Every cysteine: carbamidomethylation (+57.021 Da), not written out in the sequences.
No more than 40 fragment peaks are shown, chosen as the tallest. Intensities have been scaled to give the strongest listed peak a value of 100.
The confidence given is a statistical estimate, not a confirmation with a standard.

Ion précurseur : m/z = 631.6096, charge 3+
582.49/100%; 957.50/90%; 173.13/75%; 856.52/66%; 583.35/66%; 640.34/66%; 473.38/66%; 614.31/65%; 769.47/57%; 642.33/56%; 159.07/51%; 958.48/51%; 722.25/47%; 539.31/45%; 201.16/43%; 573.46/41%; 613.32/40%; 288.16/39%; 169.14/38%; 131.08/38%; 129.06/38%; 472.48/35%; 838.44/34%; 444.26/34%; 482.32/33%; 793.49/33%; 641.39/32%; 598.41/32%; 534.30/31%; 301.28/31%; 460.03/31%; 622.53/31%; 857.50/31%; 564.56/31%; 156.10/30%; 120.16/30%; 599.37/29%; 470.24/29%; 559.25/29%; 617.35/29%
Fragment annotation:
F immonium: 120.16
a2: 131.08
b2: 159.07
b3: 288.16
b10-H3PO4^2+ or y9-H2O^2+: 470.24
y4: 482.32
y5: 539.31
y6: 640.34
y6 iso1: 641.39
b7-H3PO4: 642.33
b7-H2O: 722.25
y7: 769.47
b9-H3PO4 or y8-H2O: 838.44
y8: 856.52
y8 iso1: 857.50
y9: 957.50
y9 iso1: 958.48
Top hit: SAESPTS[Phospho]PVTSETGSTFK - possible; else SAES[Phospho]PTSPVTSETGSTFK - unlikely; else SAESPT[Phospho]SPVTSETGSTFK - unlikely; else SAESPTSPVT[Phospho]SETGSTFK - unlikely
Positional isomers that this scan does not fully resolve.
Source protein: A-kinase anchor protein 12 (AKAP12, Q02952) | Location: 280-297 | Organism: Homo sapiens

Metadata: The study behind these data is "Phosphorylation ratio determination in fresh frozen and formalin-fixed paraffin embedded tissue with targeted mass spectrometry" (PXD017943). The origin of the sample is Homo sapiens. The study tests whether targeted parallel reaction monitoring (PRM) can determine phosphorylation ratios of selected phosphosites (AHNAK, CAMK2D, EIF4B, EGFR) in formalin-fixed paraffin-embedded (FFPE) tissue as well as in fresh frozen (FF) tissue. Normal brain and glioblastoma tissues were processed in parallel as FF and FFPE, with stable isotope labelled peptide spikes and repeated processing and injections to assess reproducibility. Instrument used: Orbitrap Fusion Lumos. Fragment masses are of low resolution, good to about 0.5 m/z.